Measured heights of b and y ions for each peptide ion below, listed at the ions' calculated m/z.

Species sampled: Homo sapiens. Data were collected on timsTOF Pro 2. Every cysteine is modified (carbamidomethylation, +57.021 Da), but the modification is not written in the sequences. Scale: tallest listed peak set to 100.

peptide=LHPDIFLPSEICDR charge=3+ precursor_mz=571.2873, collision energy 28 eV
251.150 [38.1] = b2
418.737 [50.9] = b7++
438.698 [29.2] = y7++
450.177 [34.9] = y3
463.230 [33.4] = b4
495.240 [44.1] = y8++
563.261 [31.7] = y4
576.314 [39.9] = b5
692.303 [37.7] = y5
723.382 [33.8] = b6
779.335 [100.0] = y6
836.466 [40.6] = b7
876.388 [13.9] = y7
989.472 [25.6] = y8
1149.594 [16.0] = b10

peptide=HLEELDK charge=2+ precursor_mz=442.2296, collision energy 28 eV
251.150 [100.0] = b2
262.140 [52.1] = y2
375.224 [44.9] = y3
380.193 [45.5] = b3
509.235 [30.5] = b4
633.309 [46.7] = y5
737.346 [55.1] = b6
746.393 [72.5] = y6

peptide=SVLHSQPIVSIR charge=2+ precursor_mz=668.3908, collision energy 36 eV
437.251 [59.5] = b4
524.283 [69.6] = b5
652.341 [51.3] = b6
684.440 [60.7] = y6
749.394 [100.0] = b7
812.499 [22.8] = y7
862.478 [38.0] = b8
899.531 [72.8] = y8
961.547 [53.8] = b9
1036.590 [52.5] = y9
1161.663 [12.0] = b11

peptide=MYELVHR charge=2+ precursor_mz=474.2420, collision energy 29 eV
295.111 [24.5] = b2
312.178 [28.4] = y2
411.246 [37.1] = y3
524.330 [83.2] = y4
653.373 [100.0] = y5
816.436 [86.8] = y6